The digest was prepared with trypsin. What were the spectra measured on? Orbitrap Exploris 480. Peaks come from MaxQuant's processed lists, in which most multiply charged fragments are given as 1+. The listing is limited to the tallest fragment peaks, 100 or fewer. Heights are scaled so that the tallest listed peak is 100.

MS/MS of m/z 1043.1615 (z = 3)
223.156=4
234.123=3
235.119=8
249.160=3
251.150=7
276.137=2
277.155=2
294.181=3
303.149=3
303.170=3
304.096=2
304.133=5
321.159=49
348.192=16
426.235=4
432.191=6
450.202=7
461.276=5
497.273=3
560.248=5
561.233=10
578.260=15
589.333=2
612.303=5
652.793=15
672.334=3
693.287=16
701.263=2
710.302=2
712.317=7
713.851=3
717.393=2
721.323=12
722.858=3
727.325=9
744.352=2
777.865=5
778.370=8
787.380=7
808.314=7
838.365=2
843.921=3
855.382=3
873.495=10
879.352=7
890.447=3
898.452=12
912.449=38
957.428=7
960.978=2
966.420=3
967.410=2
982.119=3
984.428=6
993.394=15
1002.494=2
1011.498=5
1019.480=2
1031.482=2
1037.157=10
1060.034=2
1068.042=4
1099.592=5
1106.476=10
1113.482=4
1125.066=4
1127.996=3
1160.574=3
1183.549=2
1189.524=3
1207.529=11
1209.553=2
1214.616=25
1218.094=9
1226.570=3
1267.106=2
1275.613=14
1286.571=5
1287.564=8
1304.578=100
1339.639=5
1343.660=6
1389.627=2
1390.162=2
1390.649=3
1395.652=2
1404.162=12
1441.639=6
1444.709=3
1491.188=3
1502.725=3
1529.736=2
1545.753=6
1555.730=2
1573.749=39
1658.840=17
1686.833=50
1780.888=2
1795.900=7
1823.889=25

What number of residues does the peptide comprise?
A total of 26 residues.

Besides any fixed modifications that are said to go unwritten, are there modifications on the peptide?
Yes, it carries propionamide on C25.

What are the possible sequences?
1. ALYLQQRPEDETELHPTLNADDQEC[+71.0371]K	0.90

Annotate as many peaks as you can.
[(223.156, "int(LH-CO)"), (235.119, "int(HP)"), (249.160, "int(LY-CO)"), (251.150, "int(LH)"), (277.155, "int(LY)"), (303.149, "y2-H2O"), (304.096, "int(EC[+71.0371])"), (304.133, "y2-NH3"), (321.159, "y2"), (348.192, "b3"), (426.235, "int(PTLN)"), (432.191, "y3-H2O"), (450.202, "y3"), (461.276, "b4"), (497.273, "int(PTLNA)"), (560.248, "y4-H2O"), (561.233, "y4-NH3"), (578.260, "y4"), (589.333, "b5"), (612.303, "int(PTLNAD)"), (652.793, "y11^2"), (672.334, "b11^2"), (693.287, "y5"), (701.263, "int(PEDETE)"), (712.317, "y12-H2O^2"), (713.851, "b12-H2O^2"), (717.393, "b6"), (721.323, "y12^2"), (722.858, "b12^2"), (777.865, "y13^2"), (778.370, "b13-H2O^2"), (787.380, "b13^2"), (808.314, "y6"), (843.921, "b14^2"), (873.495, "b7"), (879.352, "y7"), (912.449, "b15^2"), (957.428, "y16^2"), (960.978, "b16^2"), (993.394, "y8"), (1002.494, "b17-H2O^2"), (1011.498, "b17^2"), (1019.480, "y25^3"), (1037.157, "precursor-H2O^3"), (1068.042, "b18^2"), (1099.592, "b9"), (1106.476, "y9"), (1125.066, "b19^2"), (1127.996, "y19^2"), (1160.574, "b20^2"), (1189.524, "y10-H2O"), (1207.529, "y10"), (1214.616, "b10"), (1218.094, "b21^2"), (1267.106, "b22-NH3^2"), (1275.613, "b22^2"), (1286.571, "y11-H2O"), (1304.578, "y11"), (1339.639, "b23^2"), (1343.660, "b11"), (1390.649, "y23^2"), (1395.652, "b24-NH3^2"), (1404.162, "b24^2"), (1441.639, "y12"), (1444.709, "b12"), (1491.188, "b25^2"), (1545.753, "a13"), (1555.730, "b13-H2O"), (1573.749, "b13"), (1658.840, "a14"), (1686.833, "b14"), (1795.900, "a15"), (1823.889, "b15")]